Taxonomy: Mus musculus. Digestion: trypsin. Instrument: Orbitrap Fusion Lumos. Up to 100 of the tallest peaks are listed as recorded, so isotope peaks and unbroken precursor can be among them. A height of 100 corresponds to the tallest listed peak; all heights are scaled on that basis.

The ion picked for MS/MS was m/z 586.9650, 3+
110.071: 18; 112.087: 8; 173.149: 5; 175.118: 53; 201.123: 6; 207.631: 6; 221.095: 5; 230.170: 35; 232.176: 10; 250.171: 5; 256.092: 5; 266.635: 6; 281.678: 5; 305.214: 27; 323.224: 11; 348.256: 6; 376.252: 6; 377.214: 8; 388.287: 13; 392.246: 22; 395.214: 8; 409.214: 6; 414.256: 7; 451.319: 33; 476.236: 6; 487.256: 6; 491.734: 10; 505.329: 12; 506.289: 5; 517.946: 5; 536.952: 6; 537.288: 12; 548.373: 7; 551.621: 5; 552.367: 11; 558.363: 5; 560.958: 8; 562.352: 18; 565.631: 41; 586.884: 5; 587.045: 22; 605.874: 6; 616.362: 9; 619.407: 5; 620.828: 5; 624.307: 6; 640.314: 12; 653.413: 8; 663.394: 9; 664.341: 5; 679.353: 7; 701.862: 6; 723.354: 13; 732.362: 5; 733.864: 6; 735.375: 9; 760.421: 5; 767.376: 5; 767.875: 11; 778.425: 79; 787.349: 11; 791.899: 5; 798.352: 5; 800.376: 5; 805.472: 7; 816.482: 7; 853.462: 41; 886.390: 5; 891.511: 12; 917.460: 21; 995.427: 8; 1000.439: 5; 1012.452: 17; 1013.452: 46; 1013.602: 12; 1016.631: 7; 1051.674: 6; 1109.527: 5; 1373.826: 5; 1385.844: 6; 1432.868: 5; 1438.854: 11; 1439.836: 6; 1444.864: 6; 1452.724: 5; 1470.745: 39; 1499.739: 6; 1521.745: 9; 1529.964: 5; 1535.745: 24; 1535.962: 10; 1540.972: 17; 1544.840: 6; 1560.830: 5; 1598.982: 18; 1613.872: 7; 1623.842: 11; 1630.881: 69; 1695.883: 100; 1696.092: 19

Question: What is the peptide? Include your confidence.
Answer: [TMTpro]-SLGTDLM[Oxidation]NEM[Oxidation]RR
Match probability: 99%

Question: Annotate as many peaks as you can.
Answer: 112.087 = immonium R-NH3 | 175.118 = y1 | 305.214 = whole tag | 392.246 = b1 | 414.256 = y3-CH4SO | 505.329 = b2 | 562.352 = b3 | 565.631 = parent-CH4SO^3 | 663.394 = b4 | 760.421 = b5-H2O | 778.425 = b5 | 891.511 = b6 | 917.460 = y7-CH4SO